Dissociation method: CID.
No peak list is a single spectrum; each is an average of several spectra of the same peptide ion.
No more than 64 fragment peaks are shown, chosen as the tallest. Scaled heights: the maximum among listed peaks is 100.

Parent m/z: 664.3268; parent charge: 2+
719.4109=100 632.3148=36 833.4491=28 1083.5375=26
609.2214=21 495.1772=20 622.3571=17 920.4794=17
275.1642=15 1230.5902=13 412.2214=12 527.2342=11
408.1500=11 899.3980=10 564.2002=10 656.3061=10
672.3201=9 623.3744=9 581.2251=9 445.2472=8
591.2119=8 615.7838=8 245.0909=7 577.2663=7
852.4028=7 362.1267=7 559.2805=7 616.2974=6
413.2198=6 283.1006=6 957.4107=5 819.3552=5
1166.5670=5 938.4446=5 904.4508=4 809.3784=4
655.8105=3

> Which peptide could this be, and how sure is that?
1) PM[Oxidation]YSNPPIHGAK (0.99)

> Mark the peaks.
719.4109: y7, 632.3148: p-CH4SO++, 833.4491: y8, 1083.5375: y10, 609.2214: b5, 495.1772: b4, 622.3571: y6, 920.4794: y9, 275.1642: y3, 1230.5902: y11, 412.2214: y4, 527.2342: b9++, 408.1500: b3, 581.2251: a5, 445.2472: internal-PPIH, 591.2119: b5-H2O, 615.7838: y11++, 245.0909: b2, 852.4028: b8-CH4SO, 413.2198: y4 isotope, 1166.5670: y11-CH4SO, 655.8105: p-NH3++